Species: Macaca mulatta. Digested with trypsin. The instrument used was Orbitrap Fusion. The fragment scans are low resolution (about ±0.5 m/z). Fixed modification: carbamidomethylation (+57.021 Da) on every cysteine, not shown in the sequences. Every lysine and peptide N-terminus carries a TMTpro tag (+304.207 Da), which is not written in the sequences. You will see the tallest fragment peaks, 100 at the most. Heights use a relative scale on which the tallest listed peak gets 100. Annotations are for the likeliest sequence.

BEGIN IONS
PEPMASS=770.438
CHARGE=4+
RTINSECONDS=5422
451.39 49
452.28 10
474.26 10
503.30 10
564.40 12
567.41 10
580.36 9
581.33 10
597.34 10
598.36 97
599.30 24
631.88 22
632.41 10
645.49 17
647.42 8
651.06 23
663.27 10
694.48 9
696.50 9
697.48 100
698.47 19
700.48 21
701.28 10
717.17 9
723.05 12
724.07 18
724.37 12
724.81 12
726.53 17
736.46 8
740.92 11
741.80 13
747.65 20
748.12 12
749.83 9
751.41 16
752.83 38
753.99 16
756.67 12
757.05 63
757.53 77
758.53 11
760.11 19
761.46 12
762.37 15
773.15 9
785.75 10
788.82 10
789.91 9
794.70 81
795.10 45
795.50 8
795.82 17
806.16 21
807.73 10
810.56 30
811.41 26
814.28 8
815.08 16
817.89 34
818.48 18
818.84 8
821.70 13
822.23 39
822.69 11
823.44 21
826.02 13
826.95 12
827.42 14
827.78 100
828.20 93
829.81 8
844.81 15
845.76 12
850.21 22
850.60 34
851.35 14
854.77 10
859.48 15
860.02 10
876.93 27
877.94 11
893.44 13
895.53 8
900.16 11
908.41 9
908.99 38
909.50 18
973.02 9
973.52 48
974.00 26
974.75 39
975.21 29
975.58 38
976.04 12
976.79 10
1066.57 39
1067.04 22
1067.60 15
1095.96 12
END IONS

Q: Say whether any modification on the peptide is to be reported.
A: No, none to report.

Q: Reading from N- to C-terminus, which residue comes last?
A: K (lysine).

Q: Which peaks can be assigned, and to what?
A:
  451.39 y1
  598.36 y2
  697.48 y3
  810.56 y4
  752.83 y14+++
  694.48 b3
  908.99 b10++
  973.52 b11++
  1066.57 b13++
  795.10 b15+++
  452.28 y1 13C
  599.30 y2 13C
  698.47 y3 13C

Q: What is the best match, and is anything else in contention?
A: YLIEPVKYSDEGEHLVFK (high)